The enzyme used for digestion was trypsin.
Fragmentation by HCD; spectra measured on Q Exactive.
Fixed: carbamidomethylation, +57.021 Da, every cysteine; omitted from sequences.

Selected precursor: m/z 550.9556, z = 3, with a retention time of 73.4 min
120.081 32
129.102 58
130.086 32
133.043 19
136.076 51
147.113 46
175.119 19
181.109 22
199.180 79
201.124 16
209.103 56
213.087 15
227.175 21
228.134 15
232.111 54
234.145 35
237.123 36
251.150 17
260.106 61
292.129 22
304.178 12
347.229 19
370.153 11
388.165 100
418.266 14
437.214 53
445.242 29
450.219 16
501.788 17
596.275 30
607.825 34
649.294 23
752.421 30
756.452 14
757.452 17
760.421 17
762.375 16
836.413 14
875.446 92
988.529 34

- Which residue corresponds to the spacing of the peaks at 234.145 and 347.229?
  A residue mass of 113.084, that of leucine or isoleucine (L/I), matches the observed gap of 113.084.

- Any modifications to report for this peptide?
  No reportable modification.

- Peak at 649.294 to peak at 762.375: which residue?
  They sit 113.081 apart, and that matches leucine or isoleucine (L/I) (residue mass 113.084).

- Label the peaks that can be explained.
  129.102 -> y1-H2O | 130.086 -> y1-NH3 | 136.076 -> Y immonium | 147.113 -> y1 | 181.109 -> a2 | 199.180 -> int LL-CO | 201.124 -> int LS | 209.103 -> b2 | 213.087 -> int DP | 227.175 -> int LL | 234.145 -> y2 | 251.150 -> int LH | 304.178 -> b3-H2O | 347.229 -> y3 | 437.214 -> b4 | 445.242 -> y7^2+ | 450.219 -> b8^2+ | 501.788 -> y8^2+ | 596.275 -> b10^2+ | 607.825 -> y10^2+ | 649.294 -> b6 | 752.421 -> y6 | 762.375 -> b7

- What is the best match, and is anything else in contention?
  HALDPDLHYELLSK
Assignment confidence: confident

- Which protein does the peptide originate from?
  ATP-grasp domain-containing protein (NEMVEDRAFT_v1g237361, A7SLX8), residues 129 to 142.

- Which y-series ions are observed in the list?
  y1, y2, y3, y6, y7, y8 and y10.

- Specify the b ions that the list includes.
  b2, b4, b6, b7, b8 and b10.

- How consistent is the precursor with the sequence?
  Since the calculated m/z is 550.9544, the error works out to +2.2 ppm.